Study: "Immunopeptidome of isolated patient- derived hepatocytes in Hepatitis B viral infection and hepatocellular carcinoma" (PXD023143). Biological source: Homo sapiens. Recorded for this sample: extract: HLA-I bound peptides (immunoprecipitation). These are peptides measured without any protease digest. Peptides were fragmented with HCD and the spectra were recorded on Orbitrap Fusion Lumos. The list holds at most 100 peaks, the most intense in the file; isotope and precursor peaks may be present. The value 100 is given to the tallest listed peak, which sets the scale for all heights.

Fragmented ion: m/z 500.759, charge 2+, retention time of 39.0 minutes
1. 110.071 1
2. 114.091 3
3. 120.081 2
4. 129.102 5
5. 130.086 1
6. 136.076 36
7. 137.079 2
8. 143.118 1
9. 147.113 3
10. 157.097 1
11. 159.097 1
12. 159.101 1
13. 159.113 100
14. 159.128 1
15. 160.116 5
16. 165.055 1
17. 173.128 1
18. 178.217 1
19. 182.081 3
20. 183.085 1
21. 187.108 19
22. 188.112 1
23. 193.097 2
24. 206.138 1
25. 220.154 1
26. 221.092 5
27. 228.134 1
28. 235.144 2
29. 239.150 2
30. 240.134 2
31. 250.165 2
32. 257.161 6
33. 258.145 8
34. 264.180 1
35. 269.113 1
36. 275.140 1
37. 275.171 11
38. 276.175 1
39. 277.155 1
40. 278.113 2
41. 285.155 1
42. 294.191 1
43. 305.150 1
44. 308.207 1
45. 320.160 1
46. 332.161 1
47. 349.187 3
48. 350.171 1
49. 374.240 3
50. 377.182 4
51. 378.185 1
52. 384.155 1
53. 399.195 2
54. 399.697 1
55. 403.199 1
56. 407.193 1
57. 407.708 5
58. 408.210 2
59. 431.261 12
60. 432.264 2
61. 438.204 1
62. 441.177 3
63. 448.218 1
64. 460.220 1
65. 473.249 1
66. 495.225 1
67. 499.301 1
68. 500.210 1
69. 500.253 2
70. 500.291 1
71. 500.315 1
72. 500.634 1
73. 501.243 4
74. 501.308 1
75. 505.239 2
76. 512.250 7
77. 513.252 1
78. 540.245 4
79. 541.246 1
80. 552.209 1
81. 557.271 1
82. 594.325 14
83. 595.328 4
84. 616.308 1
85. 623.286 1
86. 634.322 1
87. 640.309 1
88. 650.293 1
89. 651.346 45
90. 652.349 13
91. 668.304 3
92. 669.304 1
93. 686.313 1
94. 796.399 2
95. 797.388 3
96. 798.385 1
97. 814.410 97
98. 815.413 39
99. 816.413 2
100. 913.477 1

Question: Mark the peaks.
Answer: 147.113 (y_1 +K), 275.171 (y_2 +Q), 374.240 (y_3 +V), 431.261 (y_4 +G), 594.325 (y_5 +Y), 651.346 (y_6 +G), 814.410 (y_7 +Y), 407.708 (y_7++), 913.477 (y_8 +V), 187.108 (b_2 +SV), 350.171 (b_3 +Y), 407.193 (b_4 +G), 129.102 (y_1-H2O), 130.086 (y_1-NH3), 257.161 (y_2-H2O), 258.145 (y_2-NH3), 634.322 (y_6-NH3), 797.388 (y_7-NH3), 399.195 (y_7-NH3++), 332.161 (b_3-H2O), 159.113 (a_2), 157.097 (int GV), 193.097 (int YG-CO), 221.092 (int YG), 228.134 (int VQ), 278.113 (int GYG), 285.155 (int GVQ), 320.160 (int VYG), 377.182 (int GYGV), 384.155 (int YGY), 441.177 (int YGYG), 448.218 (int YGVQ), 136.076 (imm. Y), 137.079 (imm. Y M+1), 160.116 (a_2 M+1), 188.112 (b_2 M+1), 276.175 (y_2 M+1), 378.185 (int GYGV M+1), 399.697 (y_7-NH3++ M+1), 408.210 (y_7++ M+1), 432.264 (y_4 M+1), 595.328 (y_5 M+1), 652.349 (y_6 M+1), 798.385 (y_7-NH3 M+1), 815.413 (y_7 M+1), 816.413 (y_7 M+2)

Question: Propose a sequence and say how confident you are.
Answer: SVYGYGVQK, probability 0.99